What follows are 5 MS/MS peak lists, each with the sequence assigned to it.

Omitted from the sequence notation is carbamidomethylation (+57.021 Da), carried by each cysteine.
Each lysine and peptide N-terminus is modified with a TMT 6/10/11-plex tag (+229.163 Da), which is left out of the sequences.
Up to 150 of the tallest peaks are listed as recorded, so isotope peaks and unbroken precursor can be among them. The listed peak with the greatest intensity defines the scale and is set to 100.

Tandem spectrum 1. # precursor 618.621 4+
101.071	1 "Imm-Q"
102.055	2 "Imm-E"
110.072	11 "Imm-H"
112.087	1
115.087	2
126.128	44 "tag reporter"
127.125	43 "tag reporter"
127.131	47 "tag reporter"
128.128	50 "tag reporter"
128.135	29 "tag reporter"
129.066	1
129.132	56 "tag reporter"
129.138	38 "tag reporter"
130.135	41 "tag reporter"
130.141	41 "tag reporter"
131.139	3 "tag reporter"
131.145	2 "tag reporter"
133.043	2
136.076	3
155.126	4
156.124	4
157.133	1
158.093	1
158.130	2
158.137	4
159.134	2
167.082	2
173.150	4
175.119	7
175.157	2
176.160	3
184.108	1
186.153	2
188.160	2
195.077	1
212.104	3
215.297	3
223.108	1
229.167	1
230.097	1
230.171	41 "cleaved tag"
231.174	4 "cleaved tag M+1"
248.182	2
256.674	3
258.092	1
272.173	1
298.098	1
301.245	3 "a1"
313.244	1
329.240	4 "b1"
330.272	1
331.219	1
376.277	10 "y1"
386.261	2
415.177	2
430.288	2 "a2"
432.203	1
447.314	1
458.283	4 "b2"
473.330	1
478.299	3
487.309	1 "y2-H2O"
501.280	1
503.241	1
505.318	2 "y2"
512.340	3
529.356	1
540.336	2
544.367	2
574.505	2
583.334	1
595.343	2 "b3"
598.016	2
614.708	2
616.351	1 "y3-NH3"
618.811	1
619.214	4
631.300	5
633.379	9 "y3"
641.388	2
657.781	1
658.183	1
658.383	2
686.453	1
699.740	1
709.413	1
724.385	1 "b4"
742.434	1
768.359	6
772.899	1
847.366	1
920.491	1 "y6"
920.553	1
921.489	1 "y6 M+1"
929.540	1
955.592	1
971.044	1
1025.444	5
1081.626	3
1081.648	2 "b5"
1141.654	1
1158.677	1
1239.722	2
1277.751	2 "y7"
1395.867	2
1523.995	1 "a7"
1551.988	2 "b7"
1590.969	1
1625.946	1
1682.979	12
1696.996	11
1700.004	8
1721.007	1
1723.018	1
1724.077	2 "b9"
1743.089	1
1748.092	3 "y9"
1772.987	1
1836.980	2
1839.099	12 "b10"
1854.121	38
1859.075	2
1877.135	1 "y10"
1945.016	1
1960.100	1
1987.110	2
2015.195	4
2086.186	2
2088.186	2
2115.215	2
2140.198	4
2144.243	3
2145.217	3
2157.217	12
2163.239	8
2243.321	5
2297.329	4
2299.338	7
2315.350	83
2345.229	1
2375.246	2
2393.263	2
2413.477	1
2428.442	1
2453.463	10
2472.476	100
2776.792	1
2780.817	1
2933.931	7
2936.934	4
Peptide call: VEHEKLKATDQEK (prob. 0.90)
Mods: only the fixed ones; Share of listed intensity explained: 51%; Order not shown by the fragments: A8-T9

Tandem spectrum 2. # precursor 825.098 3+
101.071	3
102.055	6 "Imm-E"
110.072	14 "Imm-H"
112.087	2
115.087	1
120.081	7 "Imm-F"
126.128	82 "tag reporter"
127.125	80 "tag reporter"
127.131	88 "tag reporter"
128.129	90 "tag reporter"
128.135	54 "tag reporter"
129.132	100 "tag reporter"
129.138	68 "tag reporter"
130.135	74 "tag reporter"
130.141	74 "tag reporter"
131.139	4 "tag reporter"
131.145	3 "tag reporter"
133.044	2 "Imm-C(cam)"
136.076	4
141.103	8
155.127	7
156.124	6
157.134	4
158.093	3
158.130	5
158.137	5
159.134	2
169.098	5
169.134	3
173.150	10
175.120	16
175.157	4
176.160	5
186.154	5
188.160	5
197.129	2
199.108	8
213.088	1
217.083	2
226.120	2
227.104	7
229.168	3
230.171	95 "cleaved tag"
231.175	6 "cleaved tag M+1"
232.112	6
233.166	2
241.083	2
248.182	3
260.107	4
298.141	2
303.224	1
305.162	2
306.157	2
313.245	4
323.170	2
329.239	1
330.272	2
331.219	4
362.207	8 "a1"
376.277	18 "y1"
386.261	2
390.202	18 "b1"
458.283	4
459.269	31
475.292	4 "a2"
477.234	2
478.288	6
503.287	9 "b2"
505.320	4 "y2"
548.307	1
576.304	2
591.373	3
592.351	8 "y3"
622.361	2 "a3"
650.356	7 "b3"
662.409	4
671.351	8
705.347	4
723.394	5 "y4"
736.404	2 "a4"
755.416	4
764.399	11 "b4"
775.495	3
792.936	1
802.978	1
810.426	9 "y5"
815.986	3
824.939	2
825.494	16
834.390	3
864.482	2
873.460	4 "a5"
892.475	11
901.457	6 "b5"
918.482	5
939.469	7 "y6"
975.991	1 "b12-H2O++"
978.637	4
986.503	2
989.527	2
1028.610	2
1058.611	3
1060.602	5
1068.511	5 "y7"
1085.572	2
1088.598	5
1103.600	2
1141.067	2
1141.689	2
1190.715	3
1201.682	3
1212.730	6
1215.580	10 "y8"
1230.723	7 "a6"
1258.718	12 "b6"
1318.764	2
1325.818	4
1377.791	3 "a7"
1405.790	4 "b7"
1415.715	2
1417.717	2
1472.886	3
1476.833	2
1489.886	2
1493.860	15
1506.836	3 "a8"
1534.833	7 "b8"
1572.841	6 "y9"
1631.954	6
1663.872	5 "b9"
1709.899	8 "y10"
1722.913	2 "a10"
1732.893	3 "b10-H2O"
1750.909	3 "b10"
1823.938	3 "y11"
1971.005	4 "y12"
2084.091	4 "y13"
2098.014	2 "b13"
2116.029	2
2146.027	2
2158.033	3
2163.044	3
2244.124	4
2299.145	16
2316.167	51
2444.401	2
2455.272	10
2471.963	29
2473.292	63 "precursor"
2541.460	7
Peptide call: CLFNHKFEESMSEK (prob. 0.99)
Mods: only the fixed ones; Share of listed intensity explained: 69%; Order not shown by the fragments: none

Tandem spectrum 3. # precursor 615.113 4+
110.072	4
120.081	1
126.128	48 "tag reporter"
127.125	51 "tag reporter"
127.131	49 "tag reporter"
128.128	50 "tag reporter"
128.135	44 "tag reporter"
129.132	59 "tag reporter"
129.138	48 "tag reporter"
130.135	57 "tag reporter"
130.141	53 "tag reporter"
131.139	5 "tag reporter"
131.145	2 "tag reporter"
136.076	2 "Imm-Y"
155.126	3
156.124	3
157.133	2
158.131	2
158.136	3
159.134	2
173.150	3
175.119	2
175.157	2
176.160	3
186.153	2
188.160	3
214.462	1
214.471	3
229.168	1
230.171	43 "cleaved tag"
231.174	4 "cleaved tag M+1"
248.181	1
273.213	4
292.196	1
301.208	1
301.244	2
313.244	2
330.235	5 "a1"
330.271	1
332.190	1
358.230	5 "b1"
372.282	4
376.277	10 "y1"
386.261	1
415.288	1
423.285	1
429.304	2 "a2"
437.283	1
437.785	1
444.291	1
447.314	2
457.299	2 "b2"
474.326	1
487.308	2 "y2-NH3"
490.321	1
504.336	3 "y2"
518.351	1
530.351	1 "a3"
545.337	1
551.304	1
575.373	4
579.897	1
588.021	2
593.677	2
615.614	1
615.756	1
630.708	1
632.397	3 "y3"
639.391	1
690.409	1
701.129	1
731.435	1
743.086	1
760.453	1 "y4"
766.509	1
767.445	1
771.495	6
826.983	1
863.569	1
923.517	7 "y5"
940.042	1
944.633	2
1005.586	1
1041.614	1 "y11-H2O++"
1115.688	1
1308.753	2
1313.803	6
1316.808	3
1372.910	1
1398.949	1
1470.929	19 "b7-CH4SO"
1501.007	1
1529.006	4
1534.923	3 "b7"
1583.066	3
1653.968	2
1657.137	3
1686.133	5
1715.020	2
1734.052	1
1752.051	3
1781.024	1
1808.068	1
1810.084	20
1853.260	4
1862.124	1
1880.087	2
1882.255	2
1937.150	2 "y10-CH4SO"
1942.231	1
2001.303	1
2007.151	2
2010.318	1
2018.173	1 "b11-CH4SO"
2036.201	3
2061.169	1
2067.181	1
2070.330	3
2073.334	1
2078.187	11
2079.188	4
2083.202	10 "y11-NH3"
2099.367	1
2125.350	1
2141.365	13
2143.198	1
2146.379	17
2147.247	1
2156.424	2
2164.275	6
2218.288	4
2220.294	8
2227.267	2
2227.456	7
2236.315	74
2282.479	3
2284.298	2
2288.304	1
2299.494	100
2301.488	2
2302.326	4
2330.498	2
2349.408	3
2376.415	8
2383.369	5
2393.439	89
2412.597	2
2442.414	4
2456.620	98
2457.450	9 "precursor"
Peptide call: QVTM[+15.9949]KKDYQQQK (prob. 0.90)
Mods: oxidation on M4; Share of listed intensity explained: 48%; Order not shown by the fragments: T3-D7

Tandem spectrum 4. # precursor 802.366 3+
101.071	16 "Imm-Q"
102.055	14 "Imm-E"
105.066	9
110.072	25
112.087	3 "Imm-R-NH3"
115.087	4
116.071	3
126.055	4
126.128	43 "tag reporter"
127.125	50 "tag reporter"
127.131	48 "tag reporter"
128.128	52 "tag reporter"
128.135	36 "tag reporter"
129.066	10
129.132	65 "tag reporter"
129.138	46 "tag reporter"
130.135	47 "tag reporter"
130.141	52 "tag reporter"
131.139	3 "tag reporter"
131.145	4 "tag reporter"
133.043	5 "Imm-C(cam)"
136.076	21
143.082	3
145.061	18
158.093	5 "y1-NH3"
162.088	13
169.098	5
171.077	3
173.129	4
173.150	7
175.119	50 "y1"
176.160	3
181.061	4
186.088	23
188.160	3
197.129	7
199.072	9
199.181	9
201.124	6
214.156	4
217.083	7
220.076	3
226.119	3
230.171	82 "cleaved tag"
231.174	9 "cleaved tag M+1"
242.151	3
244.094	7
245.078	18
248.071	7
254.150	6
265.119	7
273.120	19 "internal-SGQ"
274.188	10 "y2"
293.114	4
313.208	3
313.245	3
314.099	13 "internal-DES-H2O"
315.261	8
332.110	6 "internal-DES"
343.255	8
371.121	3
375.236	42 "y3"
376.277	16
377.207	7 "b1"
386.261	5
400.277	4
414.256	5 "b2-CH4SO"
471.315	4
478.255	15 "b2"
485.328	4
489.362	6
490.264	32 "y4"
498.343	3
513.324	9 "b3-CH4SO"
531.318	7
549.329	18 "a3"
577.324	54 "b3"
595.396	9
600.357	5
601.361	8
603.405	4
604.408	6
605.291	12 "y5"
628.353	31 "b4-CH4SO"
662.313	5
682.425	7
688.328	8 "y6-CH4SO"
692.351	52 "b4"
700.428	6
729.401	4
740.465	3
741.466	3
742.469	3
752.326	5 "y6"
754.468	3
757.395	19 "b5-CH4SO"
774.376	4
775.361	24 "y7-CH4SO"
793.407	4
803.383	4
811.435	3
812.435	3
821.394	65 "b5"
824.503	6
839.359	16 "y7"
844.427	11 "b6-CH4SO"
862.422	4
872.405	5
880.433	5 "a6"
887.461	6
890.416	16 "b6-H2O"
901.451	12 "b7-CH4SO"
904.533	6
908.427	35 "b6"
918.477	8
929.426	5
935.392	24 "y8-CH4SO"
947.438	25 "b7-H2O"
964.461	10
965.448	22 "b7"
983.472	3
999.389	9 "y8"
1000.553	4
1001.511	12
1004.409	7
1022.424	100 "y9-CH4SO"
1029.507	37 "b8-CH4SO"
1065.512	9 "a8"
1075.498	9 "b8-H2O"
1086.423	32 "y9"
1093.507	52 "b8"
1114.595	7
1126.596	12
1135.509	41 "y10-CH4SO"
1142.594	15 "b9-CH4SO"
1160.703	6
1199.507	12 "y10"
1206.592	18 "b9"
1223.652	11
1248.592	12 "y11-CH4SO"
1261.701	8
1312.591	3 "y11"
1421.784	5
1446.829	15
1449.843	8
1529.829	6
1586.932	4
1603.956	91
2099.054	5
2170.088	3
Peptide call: M[+15.9949]TVDESGQLISCSM[+15.9949]DDTVR (prob. 0.99)
Mods: oxidation on M1 and oxidation on M14; Share of listed intensity explained: 70%; Order not shown by the fragments: none

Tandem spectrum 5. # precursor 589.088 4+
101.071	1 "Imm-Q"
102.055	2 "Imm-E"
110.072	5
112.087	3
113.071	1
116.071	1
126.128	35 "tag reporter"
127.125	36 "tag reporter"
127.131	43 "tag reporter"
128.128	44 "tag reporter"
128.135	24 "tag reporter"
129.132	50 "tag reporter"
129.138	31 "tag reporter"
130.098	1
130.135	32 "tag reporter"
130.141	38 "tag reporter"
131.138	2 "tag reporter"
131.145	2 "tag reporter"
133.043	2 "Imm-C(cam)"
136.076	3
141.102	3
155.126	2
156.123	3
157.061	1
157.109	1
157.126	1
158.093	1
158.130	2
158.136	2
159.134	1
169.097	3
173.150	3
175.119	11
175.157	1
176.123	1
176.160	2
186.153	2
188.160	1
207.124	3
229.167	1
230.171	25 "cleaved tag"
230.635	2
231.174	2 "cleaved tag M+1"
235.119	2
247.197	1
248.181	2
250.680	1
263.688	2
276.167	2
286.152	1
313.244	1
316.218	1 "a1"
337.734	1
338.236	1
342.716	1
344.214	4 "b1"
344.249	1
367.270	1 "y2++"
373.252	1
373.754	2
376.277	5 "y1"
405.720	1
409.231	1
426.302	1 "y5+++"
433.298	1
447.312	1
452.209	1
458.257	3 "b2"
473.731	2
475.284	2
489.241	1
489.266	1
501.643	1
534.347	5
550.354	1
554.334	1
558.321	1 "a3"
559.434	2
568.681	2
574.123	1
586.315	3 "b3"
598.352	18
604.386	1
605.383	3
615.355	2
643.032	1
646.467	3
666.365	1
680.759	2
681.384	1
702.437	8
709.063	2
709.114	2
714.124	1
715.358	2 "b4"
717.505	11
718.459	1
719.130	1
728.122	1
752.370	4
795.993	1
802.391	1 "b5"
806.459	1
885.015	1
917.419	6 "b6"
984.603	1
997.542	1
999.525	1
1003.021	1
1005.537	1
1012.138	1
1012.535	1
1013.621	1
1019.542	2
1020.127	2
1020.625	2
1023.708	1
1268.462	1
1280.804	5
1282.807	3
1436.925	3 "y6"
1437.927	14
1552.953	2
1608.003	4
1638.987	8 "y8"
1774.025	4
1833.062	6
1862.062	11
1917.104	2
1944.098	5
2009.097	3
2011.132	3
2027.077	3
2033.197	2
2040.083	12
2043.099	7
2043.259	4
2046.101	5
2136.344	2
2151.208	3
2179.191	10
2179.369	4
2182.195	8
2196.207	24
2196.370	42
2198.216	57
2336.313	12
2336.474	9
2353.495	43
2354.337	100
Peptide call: NNQESDCVSKKK (prob. 0.90)
Mods: only the fixed ones; Share of listed intensity explained: 41%; Order not shown by the fragments: V8-K10

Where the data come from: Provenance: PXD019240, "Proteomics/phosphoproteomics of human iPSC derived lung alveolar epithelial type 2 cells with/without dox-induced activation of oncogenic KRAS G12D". The biological source of the sample is Homo sapiens. The enzyme used for digestion was trypsin. Measurements were performed with Q Exactive HF-X as the instrument. Fragment m/z values are singly charged equivalents where a charge could be assigned, and as recorded otherwise.